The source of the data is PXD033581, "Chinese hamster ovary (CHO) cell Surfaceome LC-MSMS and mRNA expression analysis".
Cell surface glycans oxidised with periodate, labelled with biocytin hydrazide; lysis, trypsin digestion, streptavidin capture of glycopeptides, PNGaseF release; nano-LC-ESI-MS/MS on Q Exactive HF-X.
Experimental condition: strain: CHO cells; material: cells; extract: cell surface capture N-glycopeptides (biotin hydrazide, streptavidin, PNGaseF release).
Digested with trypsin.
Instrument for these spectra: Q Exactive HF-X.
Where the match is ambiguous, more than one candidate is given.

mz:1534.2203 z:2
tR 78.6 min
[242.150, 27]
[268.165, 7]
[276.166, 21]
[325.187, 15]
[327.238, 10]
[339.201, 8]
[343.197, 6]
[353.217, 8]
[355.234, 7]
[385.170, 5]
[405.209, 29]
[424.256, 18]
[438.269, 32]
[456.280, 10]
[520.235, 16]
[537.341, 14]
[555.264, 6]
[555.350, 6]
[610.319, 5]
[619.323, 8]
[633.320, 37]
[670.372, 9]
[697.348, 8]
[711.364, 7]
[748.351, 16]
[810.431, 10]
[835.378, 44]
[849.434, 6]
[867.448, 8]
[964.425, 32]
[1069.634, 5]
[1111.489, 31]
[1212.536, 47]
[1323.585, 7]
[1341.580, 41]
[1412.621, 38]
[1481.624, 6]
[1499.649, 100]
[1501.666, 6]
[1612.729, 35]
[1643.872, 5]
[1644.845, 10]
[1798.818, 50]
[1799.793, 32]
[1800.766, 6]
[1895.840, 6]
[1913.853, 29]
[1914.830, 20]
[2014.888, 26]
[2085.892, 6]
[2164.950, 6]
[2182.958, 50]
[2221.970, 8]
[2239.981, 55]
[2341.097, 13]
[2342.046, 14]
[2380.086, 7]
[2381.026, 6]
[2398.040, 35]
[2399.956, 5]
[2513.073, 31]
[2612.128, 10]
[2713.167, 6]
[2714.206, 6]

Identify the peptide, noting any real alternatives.
VAALTVN[+0.9840]GTGPATDWLSAETFESDLDETR
How sure: 0.99
Other candidates: nothing close

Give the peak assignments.
242.150: b3 | 276.166: y2 | 327.238: a4 | 355.234: b4 | 385.170: internal-PATD | 405.209: y3 | 438.269: b5-H2O | 456.280: b5 | 520.235: y4 | 537.341: b6-H2O | 555.350: b6 | 633.320: y5 | 670.372: b7 | 748.351: y6 | 810.431: b9-H2O | 835.378: y7 | 867.448: b10-H2O | 964.425: y8 | 1111.489: y9 | 1212.536: y10 | 1341.580: y11 | 1412.621: y12 | 1481.624: y13-H2O | 1499.649: y13 | 1612.729: y14 | 1798.818: y15 | 1895.840: y16-H2O | 1913.853: y16 | 2014.888: y17 | 2164.950: y19-H2O | 2182.958: y19 | 2221.970: y20-H2O | 2239.981: y20 | 2381.026: y22-NH3 | 2398.040: y22 | 2513.073: y23

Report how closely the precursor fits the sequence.
The m/z calculates to 1534.2226, so the error is -1.5 ppm.

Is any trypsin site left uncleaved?
None.

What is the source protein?
Neogenin (Neo1, A0A8C2MYE1), residues 743 to 771; it is shared, with other genes numbering 1.

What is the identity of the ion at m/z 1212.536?
m/z 1212.536 represents y10, namely the last 10 residues (TFESDLDETR), charge 1+.